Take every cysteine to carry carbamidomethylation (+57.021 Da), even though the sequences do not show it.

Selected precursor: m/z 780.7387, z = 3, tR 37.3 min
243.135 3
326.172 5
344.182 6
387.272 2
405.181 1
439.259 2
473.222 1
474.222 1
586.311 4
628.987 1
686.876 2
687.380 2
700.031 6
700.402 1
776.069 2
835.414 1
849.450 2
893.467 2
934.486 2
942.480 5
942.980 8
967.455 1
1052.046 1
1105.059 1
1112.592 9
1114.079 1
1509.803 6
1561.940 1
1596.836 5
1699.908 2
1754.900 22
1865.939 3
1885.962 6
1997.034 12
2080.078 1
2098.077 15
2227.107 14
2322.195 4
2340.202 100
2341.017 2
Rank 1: IETIEGTSHFLPMERPDLVR [near certain]
PTMs: none
Theoretical neutral mass: 2339.1944 Da
Mass error: -0.0 ppm
Matched intensity: 89%
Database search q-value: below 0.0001
From protein: Alpha/beta hydrolase superfamily protein (CCNA_00360, A0A0H3C6M5)
Protein positions: 268-287
Observed mass: 2339.194 Da
Fragment ions:
m/z 2340.202: prec
m/z 1754.900: y15
m/z 2098.077: y18
m/z 2227.107: y19
m/z 1997.034: y17
m/z 1112.592: y9
m/z 942.980: y16^2+ M+1
m/z 1509.803: y12
m/z 344.182: b3
m/z 700.031: y18^3+
m/z 942.480: y16^2+
m/z 326.172: b3-18
m/z 1596.836: y13
m/z 586.311: b5
m/z 243.135: b2
m/z 1865.939: y16-18
m/z 849.450: y14^2+
m/z 439.259: b4-18
m/z 387.272: y3
m/z 687.380: y11^2+ M+1
m/z 686.876: y11^2+
m/z 2080.078: y18-18
m/z 473.222: internal-ETIE
m/z 1105.059: y19-18^2+

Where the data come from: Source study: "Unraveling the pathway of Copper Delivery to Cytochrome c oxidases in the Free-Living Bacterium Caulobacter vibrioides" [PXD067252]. The sample was taken from Caulobacter vibrioides NA1000. The sample: strain: NA1000; material: whole cells. The digest was prepared with trypsin. Acquisition was done on timsTOF Pro.